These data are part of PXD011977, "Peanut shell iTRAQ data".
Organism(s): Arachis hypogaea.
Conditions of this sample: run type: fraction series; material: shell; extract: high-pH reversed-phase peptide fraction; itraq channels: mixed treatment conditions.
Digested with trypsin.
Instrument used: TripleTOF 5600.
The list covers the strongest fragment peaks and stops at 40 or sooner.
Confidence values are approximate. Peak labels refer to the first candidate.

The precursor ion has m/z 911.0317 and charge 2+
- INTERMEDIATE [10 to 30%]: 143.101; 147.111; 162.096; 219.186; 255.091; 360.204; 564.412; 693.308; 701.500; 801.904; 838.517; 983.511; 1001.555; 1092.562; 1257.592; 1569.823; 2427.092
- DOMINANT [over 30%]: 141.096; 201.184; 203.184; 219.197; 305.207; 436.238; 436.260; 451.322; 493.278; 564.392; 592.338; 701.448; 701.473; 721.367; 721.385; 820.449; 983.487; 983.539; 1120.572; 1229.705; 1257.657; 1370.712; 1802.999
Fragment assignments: {"y1 +K(+304.21)": 451.322, "y2 +L": 564.412, "y3 +H": 701.473, "y4 +H": 838.517, "y7 +EVY": 1229.705, "b1 +(+304.21)-M": 436.260, "b2 +G": 493.278, "b3 +V": 592.338, "b4 +E": 721.385, "b5 +V": 820.449, "b6 +Y": 983.511, "b7 +H": 1120.572, "b8 +H": 1257.657, "b9 +L": 1370.712}
Likeliest peptide: (+304.21)-MGVEVYHHLK(+304.21)
Probability correct: 99%
Molecular formula: C69[13C]14H133N21[15N]2O20S
Stretches of unproven order: none